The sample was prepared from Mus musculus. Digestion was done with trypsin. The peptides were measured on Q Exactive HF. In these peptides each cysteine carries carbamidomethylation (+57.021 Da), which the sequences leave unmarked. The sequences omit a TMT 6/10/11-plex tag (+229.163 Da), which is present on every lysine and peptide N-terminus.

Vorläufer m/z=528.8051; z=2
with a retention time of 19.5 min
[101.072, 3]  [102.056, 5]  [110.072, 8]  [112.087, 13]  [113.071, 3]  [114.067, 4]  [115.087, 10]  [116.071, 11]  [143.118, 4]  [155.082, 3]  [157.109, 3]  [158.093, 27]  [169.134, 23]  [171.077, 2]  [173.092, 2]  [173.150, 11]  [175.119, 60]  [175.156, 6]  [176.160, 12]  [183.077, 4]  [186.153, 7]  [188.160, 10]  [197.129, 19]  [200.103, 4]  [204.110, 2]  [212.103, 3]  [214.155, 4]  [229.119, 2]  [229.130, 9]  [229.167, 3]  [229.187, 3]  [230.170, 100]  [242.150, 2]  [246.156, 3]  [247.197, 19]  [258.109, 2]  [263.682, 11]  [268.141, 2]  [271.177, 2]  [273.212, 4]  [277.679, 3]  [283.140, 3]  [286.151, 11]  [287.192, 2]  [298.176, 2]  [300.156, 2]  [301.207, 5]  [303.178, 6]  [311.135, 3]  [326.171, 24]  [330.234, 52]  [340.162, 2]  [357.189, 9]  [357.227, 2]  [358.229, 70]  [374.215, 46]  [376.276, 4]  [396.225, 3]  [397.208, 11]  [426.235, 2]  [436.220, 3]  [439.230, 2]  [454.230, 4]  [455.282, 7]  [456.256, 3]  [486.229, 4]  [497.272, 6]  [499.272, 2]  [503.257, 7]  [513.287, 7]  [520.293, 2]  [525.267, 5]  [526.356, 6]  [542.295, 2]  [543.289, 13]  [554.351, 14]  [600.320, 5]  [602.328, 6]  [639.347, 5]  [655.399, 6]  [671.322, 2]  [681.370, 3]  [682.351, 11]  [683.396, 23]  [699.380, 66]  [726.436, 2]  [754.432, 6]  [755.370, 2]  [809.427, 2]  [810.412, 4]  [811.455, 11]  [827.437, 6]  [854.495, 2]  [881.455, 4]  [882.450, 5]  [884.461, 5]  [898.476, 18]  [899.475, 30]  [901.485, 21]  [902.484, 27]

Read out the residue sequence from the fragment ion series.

The precursor's neutral mass is 1055.596 Da, given m/z 528.8051 and charge 2+.

For the y series, read from the C-terminus and start from water plus a proton (19.018):
y1 175.119: +156.101 = R
y2 246.156: +71.037 = A
y3 303.178: +57.022 = G
y4 374.215: +71.037 = A
y5 503.257: +129.042 = E
y6 602.328: +99.071 = V
y7 699.380: +97.052 = P
From the last y ion to the intact peptide (MH+): 357.22 = Q with the terminal +229.16

b ions in order from the N-terminus, measured from a proton (1.007):
b1 358.229: +357.222 = Q with the terminal +229.16
b2 455.282: +97.053 = P
b3 554.351: +99.069 = V
b4 683.396: +129.045 = E
b5 754.432: +71.036 = A
b6 811.455: +57.023 = G
Delta (MH+ - H2O - last b): 227.14 = a gap consistent with A + R, or L/I + N, or Q + V

The matched peptide is QPVEAGAR, calculated mass 1055.593 Da.

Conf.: very high, 99%
Peak annotations:
ion	m/z
imm Q	101.07
imm E	102.06
imm R-17	112.09
y1-18	157.11
y1-17	158.09
internal PV-28	169.13
y1	175.12
internal PV	197.13
internal AGA	200.10
internal VE	229.12
y2-17	229.13
intact tag	230.17
y2	246.16
internal EAG	258.11
y3-17	286.15
internal VEA	300.16
y3	303.18
internal PVE	326.17
a1	330.23
y4-17	357.19
b1	358.23
y4	374.22
internal PVEA	397.21
internal PVEAG	454.23
b2	455.28
y5-17	486.23
y5	503.26
prec-17^2	520.29
internal PVEAGA	525.27
a3	526.36
b3	554.35
y6	602.33
a4	655.40
y7-18	681.37
y7-17	682.35
b4	683.40
y7	699.38
a5	726.44
b5	754.43
b6	811.46